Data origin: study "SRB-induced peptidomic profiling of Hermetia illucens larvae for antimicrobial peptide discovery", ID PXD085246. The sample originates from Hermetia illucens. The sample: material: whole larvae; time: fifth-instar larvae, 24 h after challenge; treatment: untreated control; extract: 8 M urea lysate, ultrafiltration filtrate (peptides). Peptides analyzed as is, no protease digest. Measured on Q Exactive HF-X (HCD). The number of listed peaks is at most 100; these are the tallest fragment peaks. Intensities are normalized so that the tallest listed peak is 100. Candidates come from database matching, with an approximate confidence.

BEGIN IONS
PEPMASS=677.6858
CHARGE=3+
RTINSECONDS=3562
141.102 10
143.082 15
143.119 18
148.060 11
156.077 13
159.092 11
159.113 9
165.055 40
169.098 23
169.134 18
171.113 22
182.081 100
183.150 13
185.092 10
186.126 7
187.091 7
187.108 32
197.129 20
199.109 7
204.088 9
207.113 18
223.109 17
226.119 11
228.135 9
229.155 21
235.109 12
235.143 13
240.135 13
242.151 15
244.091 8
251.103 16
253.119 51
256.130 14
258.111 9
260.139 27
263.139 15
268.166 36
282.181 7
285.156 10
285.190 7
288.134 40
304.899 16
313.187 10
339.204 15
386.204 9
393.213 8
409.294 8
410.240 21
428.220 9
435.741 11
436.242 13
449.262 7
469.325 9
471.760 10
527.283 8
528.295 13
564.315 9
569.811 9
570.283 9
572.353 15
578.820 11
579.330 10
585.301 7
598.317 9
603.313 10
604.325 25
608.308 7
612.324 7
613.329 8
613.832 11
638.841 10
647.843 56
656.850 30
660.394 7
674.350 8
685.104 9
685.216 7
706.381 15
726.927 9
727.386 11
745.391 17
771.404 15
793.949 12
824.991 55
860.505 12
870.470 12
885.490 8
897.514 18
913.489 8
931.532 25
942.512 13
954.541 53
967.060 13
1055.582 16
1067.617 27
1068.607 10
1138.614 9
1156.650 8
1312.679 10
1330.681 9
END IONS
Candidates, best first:
1) SPATAVARTSLTSSVVSYAY (99%)
Modified residues: none; Formula: C89H143N23O31; Monoisotopic mass: 2030.0320 Da; Error: +1.7 ppm; Matched intensity: 26%; Protein: Larval cuticle protein A2B (HERILL_LOCUS7067, A0A7R8UNM4); Protein positions: 157-176; Organism: Hermetia illucens; Neutral mass: 2030.036 Da
Fragment annotation:
y1+: 182.08
b2+: 185.09
a3+: 228.14
y2-H2O+: 235.11
int. AVA: 242.15
y2+: 253.12
b3+: 256.13
b5+: 428.22
b10++: 471.76
b6+: 527.28
b11++: 528.30
b12-H2O++: 569.81
b12++: 578.82
b7+: 598.32
b13-H2O++: 613.33
b13-NH3++: 613.83
b14-H2O++: 656.85
b15-H2O++: 706.38
b10+: 942.51
b11+: 1055.58
b12-H2O+: 1138.61
b12+: 1156.65
b14-H2O+: 1312.68
b14+: 1330.68